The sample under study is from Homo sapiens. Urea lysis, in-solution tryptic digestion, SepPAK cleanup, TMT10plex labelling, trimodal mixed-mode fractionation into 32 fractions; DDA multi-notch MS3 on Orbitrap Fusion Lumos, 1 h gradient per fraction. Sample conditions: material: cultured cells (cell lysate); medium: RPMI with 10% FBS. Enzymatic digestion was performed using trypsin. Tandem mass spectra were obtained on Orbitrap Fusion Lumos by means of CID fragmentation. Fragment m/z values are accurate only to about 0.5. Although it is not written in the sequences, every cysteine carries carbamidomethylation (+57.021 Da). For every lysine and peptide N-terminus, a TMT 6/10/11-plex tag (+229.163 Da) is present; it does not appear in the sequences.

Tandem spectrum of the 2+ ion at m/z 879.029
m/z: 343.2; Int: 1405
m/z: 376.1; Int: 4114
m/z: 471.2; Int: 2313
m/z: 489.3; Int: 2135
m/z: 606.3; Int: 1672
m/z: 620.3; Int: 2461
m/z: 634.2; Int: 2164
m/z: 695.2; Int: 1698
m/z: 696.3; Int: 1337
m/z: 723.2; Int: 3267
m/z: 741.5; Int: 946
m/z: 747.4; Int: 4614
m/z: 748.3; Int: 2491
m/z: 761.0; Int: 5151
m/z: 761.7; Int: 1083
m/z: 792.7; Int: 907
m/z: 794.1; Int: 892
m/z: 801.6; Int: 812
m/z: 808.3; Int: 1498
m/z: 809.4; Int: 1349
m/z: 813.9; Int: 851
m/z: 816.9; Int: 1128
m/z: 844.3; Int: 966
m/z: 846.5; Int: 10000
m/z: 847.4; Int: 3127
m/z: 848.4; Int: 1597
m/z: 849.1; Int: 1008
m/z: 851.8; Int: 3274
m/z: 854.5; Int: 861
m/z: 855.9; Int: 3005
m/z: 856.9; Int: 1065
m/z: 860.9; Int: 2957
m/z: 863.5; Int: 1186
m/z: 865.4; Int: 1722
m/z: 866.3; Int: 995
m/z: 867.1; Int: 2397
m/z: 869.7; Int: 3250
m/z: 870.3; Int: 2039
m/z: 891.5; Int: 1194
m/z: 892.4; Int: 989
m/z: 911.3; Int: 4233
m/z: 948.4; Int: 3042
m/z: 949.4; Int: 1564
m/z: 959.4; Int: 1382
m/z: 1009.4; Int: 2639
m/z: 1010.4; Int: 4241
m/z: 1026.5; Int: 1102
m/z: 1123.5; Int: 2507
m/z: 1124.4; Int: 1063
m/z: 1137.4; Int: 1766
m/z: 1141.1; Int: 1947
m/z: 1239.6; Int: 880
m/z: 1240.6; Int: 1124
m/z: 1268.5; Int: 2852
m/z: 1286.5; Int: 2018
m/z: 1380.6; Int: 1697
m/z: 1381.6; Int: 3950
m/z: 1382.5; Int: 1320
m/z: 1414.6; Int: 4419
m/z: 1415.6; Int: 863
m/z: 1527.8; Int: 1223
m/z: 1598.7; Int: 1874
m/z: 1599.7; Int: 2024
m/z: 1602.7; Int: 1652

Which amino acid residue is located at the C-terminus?
Lysine, i.e. K.

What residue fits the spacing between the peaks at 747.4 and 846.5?
Difference 99.1, in line with valine (V) (residue mass 99.1).

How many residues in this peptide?
The peptide has 10 residues.

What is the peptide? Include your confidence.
{"IQYLVYQMLK": 0.99}

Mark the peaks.
343.2,b1
376.1,y1
471.2,b2 or y2-H2O
489.3,y2
606.3,a3
620.3,y3
634.2,b3
747.4,b4
748.3,y4
846.5,b5
847.4,b5 isotope
869.7,prec-H2O++
911.3,y5
1009.4,b6
1010.4,y6
1123.5,y7
1124.4,y7 isotope
1137.4,b7
1268.5,b8
1286.5,y8
1381.6,b9
1382.5,b9 isotope
1414.6,y9
1415.6,y9 isotope

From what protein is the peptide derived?
Mitogen-activated protein kinase 13 (MAPK13, O15264), residues 127 to 136.

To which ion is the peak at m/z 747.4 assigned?
The peak at m/z 747.4 is b4: the first 4 residues (IQYL), charge 1+.